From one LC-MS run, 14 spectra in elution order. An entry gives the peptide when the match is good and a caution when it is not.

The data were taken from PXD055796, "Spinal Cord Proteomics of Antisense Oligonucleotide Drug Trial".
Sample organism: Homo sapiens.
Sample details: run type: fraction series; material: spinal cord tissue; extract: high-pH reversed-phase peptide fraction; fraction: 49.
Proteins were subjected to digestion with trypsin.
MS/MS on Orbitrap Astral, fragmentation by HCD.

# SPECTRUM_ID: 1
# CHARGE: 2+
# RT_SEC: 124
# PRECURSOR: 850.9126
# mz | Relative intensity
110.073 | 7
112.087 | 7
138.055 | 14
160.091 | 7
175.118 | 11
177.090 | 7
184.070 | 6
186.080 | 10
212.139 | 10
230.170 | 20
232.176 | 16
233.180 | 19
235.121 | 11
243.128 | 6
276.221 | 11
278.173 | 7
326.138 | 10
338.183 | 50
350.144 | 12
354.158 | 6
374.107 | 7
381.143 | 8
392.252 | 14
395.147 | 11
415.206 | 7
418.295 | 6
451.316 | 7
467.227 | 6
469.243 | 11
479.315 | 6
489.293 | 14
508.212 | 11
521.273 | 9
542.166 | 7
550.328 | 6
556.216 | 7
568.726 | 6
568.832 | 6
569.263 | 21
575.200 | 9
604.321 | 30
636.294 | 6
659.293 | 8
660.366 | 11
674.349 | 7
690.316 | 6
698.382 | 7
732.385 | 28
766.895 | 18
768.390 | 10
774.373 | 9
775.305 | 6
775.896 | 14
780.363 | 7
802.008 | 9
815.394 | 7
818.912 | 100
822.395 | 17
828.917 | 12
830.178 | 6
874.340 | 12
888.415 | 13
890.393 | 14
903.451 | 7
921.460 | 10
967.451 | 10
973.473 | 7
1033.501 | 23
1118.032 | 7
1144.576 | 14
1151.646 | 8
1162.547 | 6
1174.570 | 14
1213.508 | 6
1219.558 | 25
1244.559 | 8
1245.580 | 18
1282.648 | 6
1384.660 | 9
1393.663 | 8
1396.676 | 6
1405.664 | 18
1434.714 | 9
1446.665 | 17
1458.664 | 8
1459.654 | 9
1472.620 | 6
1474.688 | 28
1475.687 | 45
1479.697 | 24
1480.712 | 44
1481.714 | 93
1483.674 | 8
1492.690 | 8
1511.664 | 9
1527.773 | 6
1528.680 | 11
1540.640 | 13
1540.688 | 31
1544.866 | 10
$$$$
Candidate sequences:
1. (tmtpro)-SM(ox)EQNGPGLEYR (confidence 0.90)
Molecular formula: C65[13C]7H114N18[15N]2O25S | Mass error: -3.2 ppm | Bonds covered: 7 of 11 | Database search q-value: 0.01
Ions assigned: 112.087 [immonium R-NH3] | 175.118 [y1] | 338.183 [y2] | 392.252 [b1] | 467.227 [y3] | 521.273 [b2-H2O] | 732.385 [b4-CH4SO] | 774.373 [y7-NH3] | 888.415 [y8-NH3] | 903.451 [b6-CH4SO] | 967.451 [b6] | 1033.501 [y9] | 1162.547 [y10]

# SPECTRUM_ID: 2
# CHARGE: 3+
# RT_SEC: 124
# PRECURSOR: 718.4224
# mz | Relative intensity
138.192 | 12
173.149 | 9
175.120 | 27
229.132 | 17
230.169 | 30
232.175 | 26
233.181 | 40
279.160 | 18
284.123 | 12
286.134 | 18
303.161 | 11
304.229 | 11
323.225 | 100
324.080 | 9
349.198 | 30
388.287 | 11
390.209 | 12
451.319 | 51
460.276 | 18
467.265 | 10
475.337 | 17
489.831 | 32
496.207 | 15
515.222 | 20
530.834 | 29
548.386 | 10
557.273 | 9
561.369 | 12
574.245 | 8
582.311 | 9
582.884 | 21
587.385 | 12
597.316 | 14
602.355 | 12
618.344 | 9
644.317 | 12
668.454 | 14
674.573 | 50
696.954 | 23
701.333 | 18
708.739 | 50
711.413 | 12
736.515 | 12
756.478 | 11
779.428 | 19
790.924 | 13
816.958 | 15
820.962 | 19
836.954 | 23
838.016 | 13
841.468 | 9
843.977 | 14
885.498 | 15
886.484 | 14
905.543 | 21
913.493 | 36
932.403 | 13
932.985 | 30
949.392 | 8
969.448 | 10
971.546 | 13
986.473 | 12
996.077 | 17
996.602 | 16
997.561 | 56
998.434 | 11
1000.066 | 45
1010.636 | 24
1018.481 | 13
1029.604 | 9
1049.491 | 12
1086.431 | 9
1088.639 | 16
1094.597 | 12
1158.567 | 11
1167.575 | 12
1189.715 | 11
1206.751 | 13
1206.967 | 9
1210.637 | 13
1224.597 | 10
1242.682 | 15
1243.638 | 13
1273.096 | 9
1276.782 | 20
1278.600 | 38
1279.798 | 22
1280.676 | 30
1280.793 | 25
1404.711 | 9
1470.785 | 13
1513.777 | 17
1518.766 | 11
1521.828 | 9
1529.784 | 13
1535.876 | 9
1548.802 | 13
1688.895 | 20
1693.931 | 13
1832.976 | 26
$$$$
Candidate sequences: unidentified

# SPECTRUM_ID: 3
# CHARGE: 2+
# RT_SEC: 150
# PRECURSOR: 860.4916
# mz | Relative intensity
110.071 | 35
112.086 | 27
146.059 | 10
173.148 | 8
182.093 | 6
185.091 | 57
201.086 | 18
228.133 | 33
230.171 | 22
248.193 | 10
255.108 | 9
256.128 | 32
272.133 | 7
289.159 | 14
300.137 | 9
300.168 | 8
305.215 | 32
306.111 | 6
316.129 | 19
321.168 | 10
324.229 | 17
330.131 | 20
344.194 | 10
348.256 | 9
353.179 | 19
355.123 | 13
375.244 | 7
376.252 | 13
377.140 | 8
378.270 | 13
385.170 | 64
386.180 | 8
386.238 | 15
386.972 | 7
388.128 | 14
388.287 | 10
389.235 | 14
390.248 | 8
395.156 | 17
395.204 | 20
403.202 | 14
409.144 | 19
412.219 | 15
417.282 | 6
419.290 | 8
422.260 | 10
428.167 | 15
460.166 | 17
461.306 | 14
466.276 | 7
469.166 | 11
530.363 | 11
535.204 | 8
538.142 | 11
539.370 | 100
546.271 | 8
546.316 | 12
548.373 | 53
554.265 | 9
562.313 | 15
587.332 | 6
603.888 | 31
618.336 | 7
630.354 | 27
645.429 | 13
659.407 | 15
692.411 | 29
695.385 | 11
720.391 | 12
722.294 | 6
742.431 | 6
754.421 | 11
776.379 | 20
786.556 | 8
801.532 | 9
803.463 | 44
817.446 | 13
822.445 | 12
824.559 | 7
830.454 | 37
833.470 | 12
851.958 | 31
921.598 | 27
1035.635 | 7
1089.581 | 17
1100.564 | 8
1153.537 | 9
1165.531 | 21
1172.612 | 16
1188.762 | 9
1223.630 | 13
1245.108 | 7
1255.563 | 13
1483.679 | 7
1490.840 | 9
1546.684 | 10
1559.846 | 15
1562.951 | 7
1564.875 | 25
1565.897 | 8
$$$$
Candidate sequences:
1. (ac)-AAAEEEPK(tmtpro)PK(tmtpro) (confidence 0.55)
Ions assigned: 185.091 [b2] | 228.133 [a3] | 256.128 [b3] | 305.215 [whole tag] | 385.170 [b4] | 530.363 [y2-H2O] | 548.373 [y2] | 603.888 [y5(2+)] | 659.407 [y6-H2O(2+)] | 722.294 [b7-H2O] | 1172.612 [b8] | 1188.762 [y5-H2O]

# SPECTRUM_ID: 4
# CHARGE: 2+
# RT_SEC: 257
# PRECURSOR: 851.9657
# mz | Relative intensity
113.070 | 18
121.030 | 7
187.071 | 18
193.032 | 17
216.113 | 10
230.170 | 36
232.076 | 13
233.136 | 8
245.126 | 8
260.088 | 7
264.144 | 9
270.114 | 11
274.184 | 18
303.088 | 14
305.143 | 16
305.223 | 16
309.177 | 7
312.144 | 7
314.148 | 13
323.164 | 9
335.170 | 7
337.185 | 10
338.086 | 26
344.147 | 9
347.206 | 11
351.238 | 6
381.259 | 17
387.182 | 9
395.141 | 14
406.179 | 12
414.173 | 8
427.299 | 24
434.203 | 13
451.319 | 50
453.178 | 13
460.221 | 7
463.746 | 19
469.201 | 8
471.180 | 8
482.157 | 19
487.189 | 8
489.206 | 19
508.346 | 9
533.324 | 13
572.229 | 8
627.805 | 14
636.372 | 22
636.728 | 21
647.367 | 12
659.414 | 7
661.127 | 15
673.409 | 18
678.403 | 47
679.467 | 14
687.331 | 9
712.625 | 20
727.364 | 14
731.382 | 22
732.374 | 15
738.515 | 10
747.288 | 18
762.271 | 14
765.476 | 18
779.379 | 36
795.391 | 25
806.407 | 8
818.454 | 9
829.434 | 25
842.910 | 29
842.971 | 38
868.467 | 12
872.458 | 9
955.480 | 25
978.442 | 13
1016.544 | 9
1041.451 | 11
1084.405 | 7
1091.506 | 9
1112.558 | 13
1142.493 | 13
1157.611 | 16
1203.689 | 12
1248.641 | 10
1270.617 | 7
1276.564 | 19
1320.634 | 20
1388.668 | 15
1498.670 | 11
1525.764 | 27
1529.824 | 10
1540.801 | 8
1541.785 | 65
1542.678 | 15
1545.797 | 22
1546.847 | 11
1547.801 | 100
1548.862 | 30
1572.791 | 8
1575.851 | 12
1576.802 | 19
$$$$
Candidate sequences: no peptide assigned

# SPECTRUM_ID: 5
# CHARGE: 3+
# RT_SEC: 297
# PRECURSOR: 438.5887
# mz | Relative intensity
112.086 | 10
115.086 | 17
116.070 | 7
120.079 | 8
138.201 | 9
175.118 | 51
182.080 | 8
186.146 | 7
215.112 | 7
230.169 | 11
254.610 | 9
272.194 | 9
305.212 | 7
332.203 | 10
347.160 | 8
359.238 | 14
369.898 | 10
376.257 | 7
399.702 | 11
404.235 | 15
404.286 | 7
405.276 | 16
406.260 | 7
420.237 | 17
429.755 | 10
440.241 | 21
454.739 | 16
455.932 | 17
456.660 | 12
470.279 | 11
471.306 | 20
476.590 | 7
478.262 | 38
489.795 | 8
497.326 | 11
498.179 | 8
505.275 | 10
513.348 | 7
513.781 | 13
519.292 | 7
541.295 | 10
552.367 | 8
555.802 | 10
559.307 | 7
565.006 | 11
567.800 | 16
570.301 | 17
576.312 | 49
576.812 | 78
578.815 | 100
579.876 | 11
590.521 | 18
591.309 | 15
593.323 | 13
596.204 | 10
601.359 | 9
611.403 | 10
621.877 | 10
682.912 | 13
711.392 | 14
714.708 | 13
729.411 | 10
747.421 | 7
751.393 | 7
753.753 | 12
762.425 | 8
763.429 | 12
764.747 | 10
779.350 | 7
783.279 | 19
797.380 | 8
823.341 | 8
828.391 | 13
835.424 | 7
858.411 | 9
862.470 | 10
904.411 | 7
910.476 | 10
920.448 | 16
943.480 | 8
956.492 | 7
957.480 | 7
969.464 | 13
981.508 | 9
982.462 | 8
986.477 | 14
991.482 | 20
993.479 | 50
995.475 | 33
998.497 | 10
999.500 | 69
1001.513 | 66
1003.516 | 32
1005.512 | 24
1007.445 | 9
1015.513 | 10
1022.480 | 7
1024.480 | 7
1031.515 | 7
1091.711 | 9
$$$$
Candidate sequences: unidentified

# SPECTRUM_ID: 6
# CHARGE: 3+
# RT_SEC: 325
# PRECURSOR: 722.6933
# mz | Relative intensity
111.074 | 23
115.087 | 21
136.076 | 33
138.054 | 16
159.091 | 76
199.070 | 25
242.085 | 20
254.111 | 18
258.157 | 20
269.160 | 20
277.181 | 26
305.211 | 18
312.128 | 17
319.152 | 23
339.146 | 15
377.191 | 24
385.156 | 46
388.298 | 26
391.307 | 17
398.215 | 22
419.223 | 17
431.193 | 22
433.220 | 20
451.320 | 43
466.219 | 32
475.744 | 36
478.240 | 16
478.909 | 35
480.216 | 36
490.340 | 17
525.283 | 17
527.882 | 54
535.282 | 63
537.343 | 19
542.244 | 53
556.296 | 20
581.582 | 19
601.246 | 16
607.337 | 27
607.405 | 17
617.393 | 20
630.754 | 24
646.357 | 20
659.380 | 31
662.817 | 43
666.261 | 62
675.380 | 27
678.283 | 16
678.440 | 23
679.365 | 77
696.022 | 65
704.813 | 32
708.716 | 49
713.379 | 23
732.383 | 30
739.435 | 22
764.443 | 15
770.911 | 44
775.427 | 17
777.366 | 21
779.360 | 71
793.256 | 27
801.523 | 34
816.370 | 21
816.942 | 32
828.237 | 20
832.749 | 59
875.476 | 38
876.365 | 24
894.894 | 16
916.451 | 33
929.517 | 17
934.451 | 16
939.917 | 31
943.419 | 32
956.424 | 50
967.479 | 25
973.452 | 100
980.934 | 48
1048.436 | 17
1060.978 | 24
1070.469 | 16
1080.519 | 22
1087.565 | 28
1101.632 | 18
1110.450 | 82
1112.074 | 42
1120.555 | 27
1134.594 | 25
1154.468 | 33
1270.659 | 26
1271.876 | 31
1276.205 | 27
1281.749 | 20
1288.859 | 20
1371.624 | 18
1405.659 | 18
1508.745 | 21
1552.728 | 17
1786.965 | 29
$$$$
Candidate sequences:
1. (tmtpro)-DASTWSQIPPEDTASTR (confidence 0.35)
Ions assigned: 159.091 [immonium W] | 258.157 [y2-H2O] | 305.211 [whole tag] | 535.282 [y5] | 679.365 [b4] | 779.360 [y7] | 934.451 [b6-H2O] | 956.424 [y9-NH3] | 973.452 [y9] | 1080.519 [b7]

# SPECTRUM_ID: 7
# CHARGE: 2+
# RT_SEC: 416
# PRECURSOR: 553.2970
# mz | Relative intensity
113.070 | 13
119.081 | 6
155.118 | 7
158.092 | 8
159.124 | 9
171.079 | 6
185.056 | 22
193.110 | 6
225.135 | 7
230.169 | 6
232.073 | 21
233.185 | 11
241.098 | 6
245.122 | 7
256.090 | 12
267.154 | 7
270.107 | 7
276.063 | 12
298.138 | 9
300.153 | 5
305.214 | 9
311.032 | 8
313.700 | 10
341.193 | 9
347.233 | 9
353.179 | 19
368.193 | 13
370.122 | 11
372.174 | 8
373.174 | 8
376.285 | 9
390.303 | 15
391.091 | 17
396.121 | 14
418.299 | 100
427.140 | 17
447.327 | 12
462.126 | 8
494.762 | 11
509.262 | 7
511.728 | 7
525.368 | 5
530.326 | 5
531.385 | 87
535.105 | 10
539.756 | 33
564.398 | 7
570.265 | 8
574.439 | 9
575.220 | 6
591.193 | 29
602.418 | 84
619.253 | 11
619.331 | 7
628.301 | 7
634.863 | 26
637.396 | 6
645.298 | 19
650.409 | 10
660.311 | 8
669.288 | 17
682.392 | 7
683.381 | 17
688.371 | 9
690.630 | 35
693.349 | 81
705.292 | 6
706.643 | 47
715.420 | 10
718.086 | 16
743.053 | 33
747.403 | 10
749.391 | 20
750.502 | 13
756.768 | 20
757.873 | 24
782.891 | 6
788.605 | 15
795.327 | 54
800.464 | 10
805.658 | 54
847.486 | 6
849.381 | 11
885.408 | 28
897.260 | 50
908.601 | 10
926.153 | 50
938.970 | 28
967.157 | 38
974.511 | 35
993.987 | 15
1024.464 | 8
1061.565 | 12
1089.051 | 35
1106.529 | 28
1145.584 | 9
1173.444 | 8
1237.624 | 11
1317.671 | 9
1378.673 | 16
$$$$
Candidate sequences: unknown

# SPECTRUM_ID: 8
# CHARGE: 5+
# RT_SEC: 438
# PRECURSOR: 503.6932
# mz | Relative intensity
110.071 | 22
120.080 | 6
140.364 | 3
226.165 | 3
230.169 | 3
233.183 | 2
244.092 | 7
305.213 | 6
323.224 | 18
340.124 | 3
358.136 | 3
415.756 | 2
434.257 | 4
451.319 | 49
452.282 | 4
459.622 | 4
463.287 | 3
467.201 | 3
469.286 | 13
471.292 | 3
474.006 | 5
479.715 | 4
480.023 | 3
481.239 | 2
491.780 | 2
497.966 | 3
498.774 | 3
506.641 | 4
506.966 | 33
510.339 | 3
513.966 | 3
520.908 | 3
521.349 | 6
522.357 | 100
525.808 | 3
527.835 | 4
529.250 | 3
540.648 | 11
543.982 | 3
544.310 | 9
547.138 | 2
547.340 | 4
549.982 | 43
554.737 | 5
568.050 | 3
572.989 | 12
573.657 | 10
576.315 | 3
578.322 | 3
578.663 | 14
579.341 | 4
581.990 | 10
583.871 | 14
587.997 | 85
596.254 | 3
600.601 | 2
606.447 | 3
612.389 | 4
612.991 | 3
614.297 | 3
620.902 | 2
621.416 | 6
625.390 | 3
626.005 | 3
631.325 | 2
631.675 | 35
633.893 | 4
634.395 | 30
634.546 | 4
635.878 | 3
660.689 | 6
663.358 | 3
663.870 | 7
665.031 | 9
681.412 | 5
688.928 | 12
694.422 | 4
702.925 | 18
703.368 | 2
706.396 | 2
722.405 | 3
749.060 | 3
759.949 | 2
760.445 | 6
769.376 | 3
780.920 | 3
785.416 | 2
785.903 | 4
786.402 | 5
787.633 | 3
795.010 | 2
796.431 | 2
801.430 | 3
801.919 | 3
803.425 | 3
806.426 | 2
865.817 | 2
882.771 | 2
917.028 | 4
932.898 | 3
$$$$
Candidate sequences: no reliable match

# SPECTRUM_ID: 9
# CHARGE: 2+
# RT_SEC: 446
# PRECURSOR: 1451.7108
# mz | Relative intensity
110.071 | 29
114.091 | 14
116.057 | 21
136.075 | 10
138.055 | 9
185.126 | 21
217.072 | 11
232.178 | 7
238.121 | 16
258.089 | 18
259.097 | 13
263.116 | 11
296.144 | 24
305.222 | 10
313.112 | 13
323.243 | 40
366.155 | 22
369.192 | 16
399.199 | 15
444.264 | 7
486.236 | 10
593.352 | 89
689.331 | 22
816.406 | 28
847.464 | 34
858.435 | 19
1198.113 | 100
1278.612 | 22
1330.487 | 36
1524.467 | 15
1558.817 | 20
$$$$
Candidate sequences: unassigned

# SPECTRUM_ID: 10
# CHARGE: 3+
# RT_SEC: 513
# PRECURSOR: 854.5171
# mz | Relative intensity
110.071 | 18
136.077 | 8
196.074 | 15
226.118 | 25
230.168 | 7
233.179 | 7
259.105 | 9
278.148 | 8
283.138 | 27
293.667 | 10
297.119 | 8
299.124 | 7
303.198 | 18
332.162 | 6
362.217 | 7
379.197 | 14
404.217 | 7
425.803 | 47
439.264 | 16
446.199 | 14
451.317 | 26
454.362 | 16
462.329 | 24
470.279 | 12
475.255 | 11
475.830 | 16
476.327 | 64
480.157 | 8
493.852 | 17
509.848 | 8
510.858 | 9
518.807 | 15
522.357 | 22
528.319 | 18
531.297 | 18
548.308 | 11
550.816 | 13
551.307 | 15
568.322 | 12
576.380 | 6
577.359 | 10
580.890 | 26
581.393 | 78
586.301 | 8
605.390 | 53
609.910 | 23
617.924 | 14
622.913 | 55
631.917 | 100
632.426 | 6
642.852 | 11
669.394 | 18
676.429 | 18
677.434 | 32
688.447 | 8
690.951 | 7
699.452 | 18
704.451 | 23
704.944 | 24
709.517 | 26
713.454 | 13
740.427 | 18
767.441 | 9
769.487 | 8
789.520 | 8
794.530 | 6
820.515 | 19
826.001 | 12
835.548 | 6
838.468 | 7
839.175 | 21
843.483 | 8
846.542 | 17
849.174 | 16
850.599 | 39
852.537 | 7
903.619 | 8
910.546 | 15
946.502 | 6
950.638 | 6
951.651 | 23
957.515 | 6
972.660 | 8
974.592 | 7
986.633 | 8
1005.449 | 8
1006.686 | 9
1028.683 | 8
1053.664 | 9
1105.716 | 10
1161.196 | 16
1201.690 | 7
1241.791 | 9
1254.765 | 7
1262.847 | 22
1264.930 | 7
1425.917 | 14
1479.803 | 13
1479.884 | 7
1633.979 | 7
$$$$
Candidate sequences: unknown

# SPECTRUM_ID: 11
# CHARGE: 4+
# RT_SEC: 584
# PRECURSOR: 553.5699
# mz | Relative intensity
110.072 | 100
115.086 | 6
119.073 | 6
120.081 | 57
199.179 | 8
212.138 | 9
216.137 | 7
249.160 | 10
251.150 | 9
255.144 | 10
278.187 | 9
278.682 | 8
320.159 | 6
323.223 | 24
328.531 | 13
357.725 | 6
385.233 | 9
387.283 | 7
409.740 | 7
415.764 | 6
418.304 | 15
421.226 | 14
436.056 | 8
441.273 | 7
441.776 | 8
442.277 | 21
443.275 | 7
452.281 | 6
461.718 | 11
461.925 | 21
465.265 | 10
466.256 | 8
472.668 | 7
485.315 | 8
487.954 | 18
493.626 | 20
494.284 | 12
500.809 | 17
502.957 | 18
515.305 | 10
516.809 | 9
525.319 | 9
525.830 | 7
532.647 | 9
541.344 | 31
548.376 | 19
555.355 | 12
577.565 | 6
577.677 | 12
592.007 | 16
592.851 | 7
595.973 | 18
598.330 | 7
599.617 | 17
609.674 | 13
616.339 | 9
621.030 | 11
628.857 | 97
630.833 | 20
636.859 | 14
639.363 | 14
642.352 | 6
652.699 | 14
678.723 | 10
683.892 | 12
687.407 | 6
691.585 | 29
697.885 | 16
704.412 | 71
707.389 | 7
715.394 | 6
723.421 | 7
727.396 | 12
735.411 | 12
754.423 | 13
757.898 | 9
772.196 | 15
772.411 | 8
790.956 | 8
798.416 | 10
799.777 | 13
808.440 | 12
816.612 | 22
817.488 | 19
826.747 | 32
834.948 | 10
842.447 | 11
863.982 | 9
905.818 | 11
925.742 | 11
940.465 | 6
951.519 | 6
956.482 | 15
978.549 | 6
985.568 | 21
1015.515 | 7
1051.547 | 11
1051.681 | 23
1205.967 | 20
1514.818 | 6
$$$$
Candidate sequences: unknown

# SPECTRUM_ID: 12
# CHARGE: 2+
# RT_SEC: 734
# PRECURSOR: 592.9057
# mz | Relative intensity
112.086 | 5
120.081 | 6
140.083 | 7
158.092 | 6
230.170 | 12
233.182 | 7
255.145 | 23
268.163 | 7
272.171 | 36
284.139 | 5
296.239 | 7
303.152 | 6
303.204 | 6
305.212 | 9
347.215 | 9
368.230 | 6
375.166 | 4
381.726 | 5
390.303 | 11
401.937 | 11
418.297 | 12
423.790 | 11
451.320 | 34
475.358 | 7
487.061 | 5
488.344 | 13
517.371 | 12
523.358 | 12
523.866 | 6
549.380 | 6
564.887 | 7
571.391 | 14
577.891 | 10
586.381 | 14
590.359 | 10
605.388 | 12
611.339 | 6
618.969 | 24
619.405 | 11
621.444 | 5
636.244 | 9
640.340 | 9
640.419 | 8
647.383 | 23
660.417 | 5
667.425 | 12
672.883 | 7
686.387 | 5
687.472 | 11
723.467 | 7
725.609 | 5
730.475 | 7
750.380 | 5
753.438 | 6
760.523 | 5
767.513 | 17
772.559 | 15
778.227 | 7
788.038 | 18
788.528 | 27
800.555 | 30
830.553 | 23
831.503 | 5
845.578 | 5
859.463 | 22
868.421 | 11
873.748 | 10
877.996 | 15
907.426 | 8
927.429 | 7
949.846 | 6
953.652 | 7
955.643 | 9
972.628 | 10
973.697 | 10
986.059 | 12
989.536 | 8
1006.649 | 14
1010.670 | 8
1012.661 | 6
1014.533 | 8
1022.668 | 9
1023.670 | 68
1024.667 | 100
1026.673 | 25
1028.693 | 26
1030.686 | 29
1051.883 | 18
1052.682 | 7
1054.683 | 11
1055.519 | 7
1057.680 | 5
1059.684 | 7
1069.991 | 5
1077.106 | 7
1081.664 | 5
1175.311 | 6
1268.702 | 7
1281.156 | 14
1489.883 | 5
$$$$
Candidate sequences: unidentified

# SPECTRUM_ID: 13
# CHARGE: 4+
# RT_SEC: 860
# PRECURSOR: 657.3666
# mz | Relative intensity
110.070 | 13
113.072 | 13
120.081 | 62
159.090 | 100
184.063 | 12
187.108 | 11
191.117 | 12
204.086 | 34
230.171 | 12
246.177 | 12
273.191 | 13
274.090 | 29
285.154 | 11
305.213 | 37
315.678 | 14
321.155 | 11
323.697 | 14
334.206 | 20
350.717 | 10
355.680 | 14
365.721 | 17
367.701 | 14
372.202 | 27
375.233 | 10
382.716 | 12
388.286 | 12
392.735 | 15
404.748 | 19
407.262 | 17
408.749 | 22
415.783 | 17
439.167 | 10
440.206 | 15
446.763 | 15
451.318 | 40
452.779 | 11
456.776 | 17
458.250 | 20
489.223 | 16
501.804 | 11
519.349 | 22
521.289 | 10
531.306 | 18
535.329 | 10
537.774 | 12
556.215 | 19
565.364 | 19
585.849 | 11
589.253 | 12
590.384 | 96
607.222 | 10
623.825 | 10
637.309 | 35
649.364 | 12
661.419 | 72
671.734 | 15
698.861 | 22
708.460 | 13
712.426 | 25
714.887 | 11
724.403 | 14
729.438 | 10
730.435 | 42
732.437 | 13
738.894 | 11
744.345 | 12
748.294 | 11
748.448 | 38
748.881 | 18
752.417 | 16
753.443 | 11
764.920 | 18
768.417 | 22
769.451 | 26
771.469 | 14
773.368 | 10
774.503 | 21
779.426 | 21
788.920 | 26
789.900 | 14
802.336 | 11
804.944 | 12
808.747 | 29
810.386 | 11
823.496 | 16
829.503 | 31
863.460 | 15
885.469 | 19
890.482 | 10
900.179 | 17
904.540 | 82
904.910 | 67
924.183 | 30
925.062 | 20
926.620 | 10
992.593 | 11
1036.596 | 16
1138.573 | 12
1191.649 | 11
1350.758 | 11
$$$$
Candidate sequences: none found

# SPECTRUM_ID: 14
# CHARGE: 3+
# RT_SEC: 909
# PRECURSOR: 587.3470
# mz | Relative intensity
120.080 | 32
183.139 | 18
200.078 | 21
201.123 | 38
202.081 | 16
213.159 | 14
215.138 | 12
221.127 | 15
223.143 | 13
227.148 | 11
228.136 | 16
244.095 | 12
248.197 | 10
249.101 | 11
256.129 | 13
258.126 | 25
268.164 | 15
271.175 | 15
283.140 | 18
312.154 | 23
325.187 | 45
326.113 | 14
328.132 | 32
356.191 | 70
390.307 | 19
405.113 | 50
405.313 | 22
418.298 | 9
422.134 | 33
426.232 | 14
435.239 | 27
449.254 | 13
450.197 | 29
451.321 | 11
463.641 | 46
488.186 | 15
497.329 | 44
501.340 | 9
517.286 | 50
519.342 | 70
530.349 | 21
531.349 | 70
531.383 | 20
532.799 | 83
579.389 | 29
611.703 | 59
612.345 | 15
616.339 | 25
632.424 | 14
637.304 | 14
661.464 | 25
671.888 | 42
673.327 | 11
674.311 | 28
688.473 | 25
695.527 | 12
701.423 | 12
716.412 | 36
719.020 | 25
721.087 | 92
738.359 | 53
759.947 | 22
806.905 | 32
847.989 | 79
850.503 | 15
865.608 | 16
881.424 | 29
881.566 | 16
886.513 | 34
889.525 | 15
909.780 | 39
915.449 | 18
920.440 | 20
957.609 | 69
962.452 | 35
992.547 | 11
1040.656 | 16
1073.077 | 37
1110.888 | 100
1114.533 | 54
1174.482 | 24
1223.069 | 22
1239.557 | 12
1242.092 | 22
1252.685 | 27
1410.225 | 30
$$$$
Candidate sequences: none found